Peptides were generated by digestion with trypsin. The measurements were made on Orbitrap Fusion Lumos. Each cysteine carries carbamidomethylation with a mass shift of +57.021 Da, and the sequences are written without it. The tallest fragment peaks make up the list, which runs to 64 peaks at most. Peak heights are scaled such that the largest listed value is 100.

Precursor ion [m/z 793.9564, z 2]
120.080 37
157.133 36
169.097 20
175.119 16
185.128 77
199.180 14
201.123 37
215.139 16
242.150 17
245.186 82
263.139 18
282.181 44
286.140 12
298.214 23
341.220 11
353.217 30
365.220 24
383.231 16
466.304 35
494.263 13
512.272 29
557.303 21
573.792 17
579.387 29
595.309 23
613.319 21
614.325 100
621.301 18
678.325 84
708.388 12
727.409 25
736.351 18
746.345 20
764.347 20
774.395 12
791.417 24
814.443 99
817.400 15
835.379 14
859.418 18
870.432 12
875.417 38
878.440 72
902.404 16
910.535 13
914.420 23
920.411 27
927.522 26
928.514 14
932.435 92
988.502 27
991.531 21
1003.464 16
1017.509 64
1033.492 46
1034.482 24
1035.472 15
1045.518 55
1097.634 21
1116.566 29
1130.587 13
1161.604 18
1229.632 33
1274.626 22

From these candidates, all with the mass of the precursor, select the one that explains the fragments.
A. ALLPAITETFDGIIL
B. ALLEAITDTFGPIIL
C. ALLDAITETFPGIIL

Choice A, ALLPAITETFDGIIL. Matched b and y fragment ions: 7 for A, 5 for B and 5 for C.

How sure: 99%
Fragment annotation: 120.080 is immonium F, 157.133 is a2+, 185.128 is b2+, 245.186 is y2+, 298.214 is b3+, 466.304 is b5+, 579.387 is b6+, 910.535 is b9+, 1229.632 is b12+